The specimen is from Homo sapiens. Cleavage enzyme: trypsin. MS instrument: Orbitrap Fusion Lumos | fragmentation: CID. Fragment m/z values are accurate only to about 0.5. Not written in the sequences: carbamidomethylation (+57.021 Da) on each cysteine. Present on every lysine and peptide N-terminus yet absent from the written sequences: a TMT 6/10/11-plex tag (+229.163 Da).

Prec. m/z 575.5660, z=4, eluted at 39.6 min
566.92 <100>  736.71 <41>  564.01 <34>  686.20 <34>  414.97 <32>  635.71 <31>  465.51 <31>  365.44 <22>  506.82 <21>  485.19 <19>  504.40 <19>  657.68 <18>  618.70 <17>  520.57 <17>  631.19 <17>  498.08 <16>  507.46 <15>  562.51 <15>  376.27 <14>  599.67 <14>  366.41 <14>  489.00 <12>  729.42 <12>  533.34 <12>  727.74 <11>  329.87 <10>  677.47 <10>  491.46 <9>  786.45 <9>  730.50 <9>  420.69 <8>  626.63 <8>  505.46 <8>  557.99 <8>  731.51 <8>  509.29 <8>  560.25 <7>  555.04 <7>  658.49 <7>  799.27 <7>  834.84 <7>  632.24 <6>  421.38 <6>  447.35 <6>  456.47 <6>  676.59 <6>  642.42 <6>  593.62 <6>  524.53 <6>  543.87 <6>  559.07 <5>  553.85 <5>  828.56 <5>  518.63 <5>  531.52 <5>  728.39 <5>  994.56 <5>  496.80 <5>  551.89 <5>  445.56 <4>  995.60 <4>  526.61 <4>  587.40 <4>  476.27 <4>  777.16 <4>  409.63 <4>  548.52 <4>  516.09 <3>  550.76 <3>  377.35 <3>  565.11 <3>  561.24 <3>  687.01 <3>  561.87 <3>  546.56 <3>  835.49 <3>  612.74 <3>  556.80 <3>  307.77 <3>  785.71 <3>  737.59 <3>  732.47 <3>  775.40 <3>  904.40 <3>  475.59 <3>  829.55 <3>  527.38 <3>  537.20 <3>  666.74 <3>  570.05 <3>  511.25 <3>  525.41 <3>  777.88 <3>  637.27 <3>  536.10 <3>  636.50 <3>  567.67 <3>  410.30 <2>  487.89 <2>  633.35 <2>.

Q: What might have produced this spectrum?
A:
1. SGAAAAAVTTETAQHAQGAK (near certain, 99%)

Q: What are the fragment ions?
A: 736.71 y12²⁺ | 686.20 y11²⁺ | 414.97 b8²⁺ | 635.71 y10²⁺ | 465.51 b9²⁺ | 506.82 b10-H2O²⁺ | 504.40 y3 | 520.57 y8²⁺ | 631.19 b12²⁺ | 376.27 y1 | 729.42 b7 | 491.46 y12³⁺ | 505.46 y3 13C | 447.35 y2 | 828.56 b8 | 587.40 b5 | 377.35 y1 13C | 829.55 b8 13C